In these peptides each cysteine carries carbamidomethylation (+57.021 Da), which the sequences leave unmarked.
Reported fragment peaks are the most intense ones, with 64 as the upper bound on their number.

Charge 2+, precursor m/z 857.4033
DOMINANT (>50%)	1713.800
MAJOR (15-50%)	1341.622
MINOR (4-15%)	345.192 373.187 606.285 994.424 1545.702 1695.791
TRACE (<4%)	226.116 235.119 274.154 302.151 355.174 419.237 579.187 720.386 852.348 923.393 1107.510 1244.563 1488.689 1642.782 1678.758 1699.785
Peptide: APGFPHLAAMDWMNR
ID confidence: 0.99
Mods: none; Calculated mass: 1712.7916 Da; Error: +0.3 ppm; Share of listed intensity explained: 92%; Backbone bonds with an ion: 10 of 14; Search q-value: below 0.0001; Neutral mass: 1712.792 Da; Residues whose order the peaks leave open: M10-D11, W12-R15
Fragment ions: y4 606.285; y6 852.348; y7 923.393; y8 994.424; y9 1107.510; y10 1244.563; y11 1341.622; y12 1488.689; y13 1545.702; y14 1642.782; b3 226.116; b4 373.187; b7 720.386; b4-H2O 355.174; a4 345.192; precursor 1713.800; internal-PGF 302.151; internal-PHLA 419.237

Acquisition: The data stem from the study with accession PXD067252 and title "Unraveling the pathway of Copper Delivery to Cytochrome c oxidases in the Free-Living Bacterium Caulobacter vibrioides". Species sampled: Caulobacter vibrioides NA1000. Sample details: strain: NA1000; material: whole cells. Digest: trypsin. Which instrument? timsTOF Pro.